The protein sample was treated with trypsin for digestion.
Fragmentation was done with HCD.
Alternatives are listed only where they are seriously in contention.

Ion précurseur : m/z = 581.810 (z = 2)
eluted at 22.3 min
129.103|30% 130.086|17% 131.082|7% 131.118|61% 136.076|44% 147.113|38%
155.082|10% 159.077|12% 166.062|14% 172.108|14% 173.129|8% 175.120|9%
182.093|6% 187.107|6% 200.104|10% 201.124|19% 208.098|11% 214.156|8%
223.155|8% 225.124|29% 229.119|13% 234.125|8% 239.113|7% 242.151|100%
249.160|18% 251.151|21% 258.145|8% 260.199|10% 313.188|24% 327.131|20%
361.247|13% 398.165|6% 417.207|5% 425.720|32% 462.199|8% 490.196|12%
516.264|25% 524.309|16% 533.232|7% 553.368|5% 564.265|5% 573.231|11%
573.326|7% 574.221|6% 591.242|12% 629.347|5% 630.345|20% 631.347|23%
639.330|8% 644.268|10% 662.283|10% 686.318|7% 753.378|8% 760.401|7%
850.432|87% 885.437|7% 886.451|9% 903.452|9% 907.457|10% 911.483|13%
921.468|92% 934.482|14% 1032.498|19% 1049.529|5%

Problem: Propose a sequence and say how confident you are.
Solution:
1. IQAPNDYTIK - near certain, 99%

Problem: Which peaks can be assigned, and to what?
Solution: 242.15: b2; 921.47: y8; 850.43: y7; 136.08: immonium Y; 147.11: y1; 425.72: y7^2+; 129.10: y1-H2O; 225.12: b2-NH3; 516.26: y9-H2O^2+; 313.19: b3; 327.13: internal-PND; 1032.50: y9-NH3; 130.09: y1-NH3; 524.31: y4; 172.11: internal-QA-CO; 361.25: y3; 591.24: internal-PNDYT; 490.20: internal-PNDY; 260.20: y2; 200.10: internal-QA; 903.45: y8-H2O; 753.38: y6; 214.16: a2; 639.33: y5; 398.17: internal-APND; 417.21: y7-NH3^2+; 1049.53: y9

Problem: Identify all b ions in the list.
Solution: b2 and b3.

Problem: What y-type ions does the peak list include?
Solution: y1, y2, y3, y4, y5, y6, y7, y8 and y9.

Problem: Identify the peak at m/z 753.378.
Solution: m/z 753.378 is identified as y6, representing the last 6 residues (NDYTIK), charge 1+.